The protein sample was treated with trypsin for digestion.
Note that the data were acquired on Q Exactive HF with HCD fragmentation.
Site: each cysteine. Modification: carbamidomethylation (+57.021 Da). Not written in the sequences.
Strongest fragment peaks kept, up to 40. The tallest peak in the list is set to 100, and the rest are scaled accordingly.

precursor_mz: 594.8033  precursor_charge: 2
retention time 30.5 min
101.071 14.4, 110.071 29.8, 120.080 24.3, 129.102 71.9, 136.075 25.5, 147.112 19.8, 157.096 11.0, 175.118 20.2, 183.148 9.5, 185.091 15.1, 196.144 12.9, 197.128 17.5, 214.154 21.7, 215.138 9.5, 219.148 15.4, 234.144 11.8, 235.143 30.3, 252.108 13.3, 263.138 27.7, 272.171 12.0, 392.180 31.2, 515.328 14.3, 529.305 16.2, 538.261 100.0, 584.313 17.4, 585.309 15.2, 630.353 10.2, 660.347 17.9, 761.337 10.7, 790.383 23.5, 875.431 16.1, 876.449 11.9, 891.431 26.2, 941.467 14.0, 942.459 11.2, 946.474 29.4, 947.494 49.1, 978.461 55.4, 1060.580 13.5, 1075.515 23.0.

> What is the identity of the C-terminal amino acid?
Arginine (R)

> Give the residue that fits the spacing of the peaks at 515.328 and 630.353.
The gap is 115.025, which matches aspartate (D), residue mass 115.027.

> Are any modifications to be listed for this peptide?
No modifications to list.

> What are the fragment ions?
y(1)+ (175.118) | y(4)+ (515.328) | y(5)+ (630.353) | y(6)+ (790.383) | y(7)+ (891.431) | y(8)+ (978.461) | y(9)+ (1075.515) | y(9)++ (538.261) | a(2)+ (183.148) | immonium Q (101.071)

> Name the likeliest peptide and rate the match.
IPSTCDIQVR, 0.99